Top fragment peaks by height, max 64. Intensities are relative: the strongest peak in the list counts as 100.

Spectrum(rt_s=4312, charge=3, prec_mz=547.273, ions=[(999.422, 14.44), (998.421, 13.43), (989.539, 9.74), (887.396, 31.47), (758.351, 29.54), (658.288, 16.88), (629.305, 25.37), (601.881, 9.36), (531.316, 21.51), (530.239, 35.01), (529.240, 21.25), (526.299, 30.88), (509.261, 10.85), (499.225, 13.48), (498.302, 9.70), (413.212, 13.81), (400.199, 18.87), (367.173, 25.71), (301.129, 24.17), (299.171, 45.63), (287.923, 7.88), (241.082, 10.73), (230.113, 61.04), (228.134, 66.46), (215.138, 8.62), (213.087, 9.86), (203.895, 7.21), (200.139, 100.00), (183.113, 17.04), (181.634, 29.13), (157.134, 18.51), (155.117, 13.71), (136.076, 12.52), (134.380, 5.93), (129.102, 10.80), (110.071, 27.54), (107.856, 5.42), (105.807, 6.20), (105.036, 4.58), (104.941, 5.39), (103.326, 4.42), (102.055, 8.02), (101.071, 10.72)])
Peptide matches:
1. NIAIGGVQEEVYHPN (prob. 99%)
PTMs: none; Elemental formula: C72H110N20O24; Intensity explained: 74%; Bonds covered: 10 of 14; From protein: Aquaporin TIP1-2 (TIP1-2, Q41963); Protein positions: 5-19; Neutral mass: 1638.797 Da; Order taken from the database: I4-G6, V7-Q8, P14-N15
Interpreted peaks:
immonium Q: 101.071
immonium E: 102.055
immonium H: 110.071
immonium Y: 136.076
a2: 200.139
y2-NH3: 213.087
b2: 228.134
y2: 230.113
b3: 299.171
internal YH: 301.129
y3: 367.173
internal VYH: 400.199
a6: 498.302
y8-H2O 2+: 499.225
y14 3+: 509.261
b6: 526.299
internal EVYH: 529.240
y4: 530.239
y5: 629.305
y6: 758.351
y7: 887.396
y8-NH3: 998.421
y8-NH3 isotope: 999.422

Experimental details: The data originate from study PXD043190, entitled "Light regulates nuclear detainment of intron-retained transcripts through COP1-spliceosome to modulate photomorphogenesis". Sample: Arabidopsis thaliana. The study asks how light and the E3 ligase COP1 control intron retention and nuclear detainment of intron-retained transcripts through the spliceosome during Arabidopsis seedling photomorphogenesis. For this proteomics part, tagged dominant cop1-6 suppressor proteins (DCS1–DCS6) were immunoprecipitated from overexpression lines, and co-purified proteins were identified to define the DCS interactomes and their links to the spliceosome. Sample conditions: genotype: DCS2 overexpression (YFP tag); treatment: immunoprecipitation bait DCS2 (YFP tag). Proteins were subjected to digestion with trypsin. Instrument = Orbitrap Fusion; fragmentation = HCD.